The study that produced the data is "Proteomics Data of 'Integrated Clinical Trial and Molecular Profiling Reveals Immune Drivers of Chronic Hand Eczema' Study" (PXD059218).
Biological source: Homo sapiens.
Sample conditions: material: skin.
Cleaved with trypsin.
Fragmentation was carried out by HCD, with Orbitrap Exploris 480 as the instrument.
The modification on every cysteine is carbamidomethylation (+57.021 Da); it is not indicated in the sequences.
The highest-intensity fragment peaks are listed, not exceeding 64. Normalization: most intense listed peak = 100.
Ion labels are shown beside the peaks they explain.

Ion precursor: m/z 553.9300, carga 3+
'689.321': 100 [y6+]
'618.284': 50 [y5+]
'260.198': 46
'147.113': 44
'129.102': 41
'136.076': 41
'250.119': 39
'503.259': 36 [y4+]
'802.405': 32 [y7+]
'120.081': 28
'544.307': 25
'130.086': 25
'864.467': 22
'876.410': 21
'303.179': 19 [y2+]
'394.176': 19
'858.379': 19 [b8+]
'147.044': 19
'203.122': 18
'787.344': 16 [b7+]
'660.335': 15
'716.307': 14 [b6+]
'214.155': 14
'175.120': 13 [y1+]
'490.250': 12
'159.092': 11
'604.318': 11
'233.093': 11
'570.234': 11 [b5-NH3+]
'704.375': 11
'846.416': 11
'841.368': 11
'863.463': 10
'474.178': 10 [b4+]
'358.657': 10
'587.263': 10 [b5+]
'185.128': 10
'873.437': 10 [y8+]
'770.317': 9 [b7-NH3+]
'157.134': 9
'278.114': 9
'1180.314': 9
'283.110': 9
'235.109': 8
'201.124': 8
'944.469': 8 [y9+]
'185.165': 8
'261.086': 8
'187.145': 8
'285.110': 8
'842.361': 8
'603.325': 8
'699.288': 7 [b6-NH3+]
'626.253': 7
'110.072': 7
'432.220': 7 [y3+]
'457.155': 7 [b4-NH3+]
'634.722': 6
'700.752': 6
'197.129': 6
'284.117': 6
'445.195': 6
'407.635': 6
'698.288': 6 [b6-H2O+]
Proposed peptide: QCANLQ(deam)AAIADAEQR - good, 95%
Precursor error: -0.0 ppm | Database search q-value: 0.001 | Residues whose order the peaks leave open: Q1-N4